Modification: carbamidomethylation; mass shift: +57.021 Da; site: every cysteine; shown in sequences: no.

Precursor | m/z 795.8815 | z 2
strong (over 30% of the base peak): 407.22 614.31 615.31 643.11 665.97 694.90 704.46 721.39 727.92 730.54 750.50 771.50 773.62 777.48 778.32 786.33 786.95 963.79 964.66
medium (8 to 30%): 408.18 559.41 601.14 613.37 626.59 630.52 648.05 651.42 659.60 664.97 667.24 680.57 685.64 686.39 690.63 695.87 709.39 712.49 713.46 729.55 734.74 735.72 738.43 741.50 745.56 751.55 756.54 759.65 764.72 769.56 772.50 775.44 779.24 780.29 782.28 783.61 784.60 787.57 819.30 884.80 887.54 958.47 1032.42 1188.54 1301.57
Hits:
* DAAQCSGGDVARISAL	99%
Mods: only the fixed ones | Formula: C63H107N21O25S | Calculated monoisotopic mass: 1589.7468 Da | Error: +1.1 ppm | Share of listed intensity explained: 22% | Bond coverage: 9 of 15 | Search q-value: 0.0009 | From protein: Platelet glycoprotein V (GP5, P40197) | Position in protein: 31-46 | Species: Homo sapiens | Specificity: one end was not made by the enzyme
Fragment assignments:
- 559.41: y5
- 630.52: y6
- 729.55: y7
- 958.47: y10
- 738.43: y15^2
- 1032.42: b11
- 1188.54: b12
- 1301.57: b13
- 694.90: b14^2
- 730.54: b15^2
- 613.37: y6-17
- 712.49: y7-17
- 786.95: precursor-18^2

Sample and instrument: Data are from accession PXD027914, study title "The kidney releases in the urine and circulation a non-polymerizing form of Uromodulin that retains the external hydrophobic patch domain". Organism(s): Homo sapiens. The study asks whether a non-polymerizing form of uromodulin that keeps the external hydrophobic patch (THP+EHP) exists in urine and serum. Uromodulin was immunoprecipitated from human urine (after removing polymerizing THP) or from serum and digested with trypsin or chymotrypsin to map its C terminus by LC-MS/MS with different fragmentation modes. Experimental condition: method: Orbitrap Fusion Lumos, chymotrypsin digest, CID. Protease used: chymotrypsin. Frag. method: CID. Expect fragment mass errors of up to 0.5 m/z.